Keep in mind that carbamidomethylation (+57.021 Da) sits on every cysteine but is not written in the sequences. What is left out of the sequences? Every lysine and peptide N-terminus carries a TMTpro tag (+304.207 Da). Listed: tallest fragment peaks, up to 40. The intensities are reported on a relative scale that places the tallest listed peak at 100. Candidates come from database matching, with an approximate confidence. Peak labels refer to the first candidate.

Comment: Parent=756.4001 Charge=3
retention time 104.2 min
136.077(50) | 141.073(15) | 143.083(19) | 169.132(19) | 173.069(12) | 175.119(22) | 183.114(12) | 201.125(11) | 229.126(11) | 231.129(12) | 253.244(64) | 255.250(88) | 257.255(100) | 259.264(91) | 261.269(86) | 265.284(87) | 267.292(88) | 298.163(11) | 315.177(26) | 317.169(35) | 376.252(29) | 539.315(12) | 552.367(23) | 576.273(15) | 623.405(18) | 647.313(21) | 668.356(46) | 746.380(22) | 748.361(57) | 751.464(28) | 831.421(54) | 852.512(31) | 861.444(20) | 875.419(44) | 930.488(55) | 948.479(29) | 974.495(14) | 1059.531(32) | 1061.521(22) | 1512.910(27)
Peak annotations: {"Imm-Y": 136.077, "b1": 376.252, "b2": 539.315, "y2": 552.367, "y3": 623.405, "b3": 668.356, "y5": 751.464, "b4": 831.421, "y6": 852.512, "b5": 930.488, "b6": 1059.531}
Possible peptides:
* AYEYVECPVTGAATK: 0.99
Modified residues: only the fixed ones | Share of listed intensity explained: 26% | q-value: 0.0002 | Source protein: Holocytochrome c-type synthase (LOC100763541, G3IDF9) | Position in protein: 64-78 | Organism: Cricetulus griseus | Neutral mass: 2266.178 Da

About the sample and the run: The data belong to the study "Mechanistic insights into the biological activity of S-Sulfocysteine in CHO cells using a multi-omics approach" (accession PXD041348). Sample origin: Cricetulus griseus. Conditions of this sample: run type: fraction series; strain: CHO-K1 GS; material: cells; extract: tryptic peptides, high pH reversed-phase fraction; fraction: fraction 2. Protein cleavage by trypsin. Which instrument? timsTOF Pro.